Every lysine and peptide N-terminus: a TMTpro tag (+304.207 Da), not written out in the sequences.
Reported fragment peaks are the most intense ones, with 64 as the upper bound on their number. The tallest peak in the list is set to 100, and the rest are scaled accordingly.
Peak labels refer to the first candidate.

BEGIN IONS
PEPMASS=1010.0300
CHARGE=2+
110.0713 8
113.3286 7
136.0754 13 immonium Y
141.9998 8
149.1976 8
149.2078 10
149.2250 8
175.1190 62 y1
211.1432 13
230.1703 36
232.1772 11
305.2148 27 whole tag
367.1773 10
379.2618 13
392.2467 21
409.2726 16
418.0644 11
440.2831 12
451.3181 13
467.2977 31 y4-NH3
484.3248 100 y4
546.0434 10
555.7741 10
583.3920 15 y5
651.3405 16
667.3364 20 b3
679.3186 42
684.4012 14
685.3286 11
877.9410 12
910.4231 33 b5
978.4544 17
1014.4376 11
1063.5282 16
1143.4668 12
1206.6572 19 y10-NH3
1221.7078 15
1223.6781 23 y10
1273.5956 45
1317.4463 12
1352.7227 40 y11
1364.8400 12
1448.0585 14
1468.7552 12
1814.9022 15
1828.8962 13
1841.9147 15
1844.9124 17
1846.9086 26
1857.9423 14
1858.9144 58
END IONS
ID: GW[Trp->Kynurenin]DENVYYTVPLVR (toss-up, 40%)
Neutral mass: 2018.045 Da

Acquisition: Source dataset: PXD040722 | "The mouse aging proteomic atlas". The sample was sourced from Mus musculus. Sample conditions: strain: C57BL/6J; genotype: wild type; mixed in run: ages 6, 15, 24 and 30 months. The protease used was trypsin. Source instrument: Orbitrap Fusion Lumos.